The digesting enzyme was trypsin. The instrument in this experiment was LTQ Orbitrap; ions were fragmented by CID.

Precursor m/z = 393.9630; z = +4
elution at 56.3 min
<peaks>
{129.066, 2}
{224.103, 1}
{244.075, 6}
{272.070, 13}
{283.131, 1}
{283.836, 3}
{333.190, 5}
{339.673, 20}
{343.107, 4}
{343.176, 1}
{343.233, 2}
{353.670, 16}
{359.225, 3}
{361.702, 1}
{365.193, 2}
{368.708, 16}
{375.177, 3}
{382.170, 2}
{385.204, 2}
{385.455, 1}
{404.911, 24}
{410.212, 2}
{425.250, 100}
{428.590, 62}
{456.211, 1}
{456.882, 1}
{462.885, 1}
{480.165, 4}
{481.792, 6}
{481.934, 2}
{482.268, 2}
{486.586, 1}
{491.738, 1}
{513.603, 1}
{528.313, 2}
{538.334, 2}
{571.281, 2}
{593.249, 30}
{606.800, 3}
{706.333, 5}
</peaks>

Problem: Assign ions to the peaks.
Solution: y8++ (425.25), y12+++ (428.59), b5-H2O (593.25), y11+++ (404.91), b6-H2O++ (353.67), y7++ (368.71), b2-H2O (272.07), y9++ (481.79), b6-H2O (706.33), y6++ (333.19), b4-H2O (480.17), b3-H2O (343.11), y8+++ (283.84), y10+++ (359.23), b11-H2O++ (606.80), y3 (343.23), y5 (528.31), y10++ (538.33), y13+++ isotope (482.27), y13+++ (481.93), b7-H2O++ (410.21), b10-H2O++ (571.28), y13++++ (361.70)

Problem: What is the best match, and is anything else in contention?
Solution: EC[Carbamidomethyl]AHLLLAHNAPVK, confident